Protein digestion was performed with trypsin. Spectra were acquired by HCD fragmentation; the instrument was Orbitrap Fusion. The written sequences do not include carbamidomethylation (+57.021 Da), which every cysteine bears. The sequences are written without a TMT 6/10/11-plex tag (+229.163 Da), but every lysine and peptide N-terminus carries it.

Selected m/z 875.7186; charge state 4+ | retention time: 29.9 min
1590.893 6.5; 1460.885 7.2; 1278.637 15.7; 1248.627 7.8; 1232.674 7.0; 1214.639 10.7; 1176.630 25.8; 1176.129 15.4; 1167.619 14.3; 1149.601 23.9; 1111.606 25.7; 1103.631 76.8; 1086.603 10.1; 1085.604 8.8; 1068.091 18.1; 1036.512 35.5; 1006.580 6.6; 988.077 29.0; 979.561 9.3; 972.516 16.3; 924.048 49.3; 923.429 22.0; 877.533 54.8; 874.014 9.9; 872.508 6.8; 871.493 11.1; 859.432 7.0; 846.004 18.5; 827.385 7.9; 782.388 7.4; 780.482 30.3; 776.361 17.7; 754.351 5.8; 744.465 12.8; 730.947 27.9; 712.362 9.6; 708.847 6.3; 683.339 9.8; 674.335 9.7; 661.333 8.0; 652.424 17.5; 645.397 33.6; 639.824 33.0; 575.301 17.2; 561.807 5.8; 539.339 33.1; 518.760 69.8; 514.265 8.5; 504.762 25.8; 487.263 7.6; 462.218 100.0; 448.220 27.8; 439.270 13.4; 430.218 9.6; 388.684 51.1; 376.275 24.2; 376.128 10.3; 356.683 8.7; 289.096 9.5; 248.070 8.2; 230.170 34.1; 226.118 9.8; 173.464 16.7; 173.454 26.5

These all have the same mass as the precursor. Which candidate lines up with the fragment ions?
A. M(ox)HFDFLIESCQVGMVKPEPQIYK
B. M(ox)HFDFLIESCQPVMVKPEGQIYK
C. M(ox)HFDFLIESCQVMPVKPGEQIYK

Candidate A. The counts of b and y ions that match are 31 for A, 24 for B and 24 for C.

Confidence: high
Ion assignments:
y1 376.275
y2 539.339
y3 652.424
y4 780.482
y5 877.533
y5++ 439.270
y6 1006.580
y7 1103.631
y8 1460.885
y8++ 730.947
y10++ 846.004
y12++ 924.048
y13++ 988.077
y14++ 1068.091
y15++ 1111.606
y16++ 1176.129
y17++ 1232.674
b2 514.265
b3 661.333
b4 776.361
b4++ 388.684
b5 923.429
b5++ 462.218
b6 1036.512
b6++ 518.760
b7 1149.601
b7++ 575.301
b8 1278.637
b8++ 639.824
b9++ 683.339
b11++ 827.385
y7-NH3 1086.603
y13-NH3++ 979.561
y16-NH3++ 1167.619
b4-CH4SO 712.362
b5-CH4SO 859.432
b6-CH4SO 972.516
b7-CH4SO 1085.604
b8-CH4SO 1214.639
b9-H2O++ 674.335
b10-H2O++ 754.351
int(PQ) 226.118
int(SC) 248.070
int(CQ) 289.096
int(SCQ) 376.128
int(GMVK) 645.397
tag ion 230.170
y16++ isotope 1176.630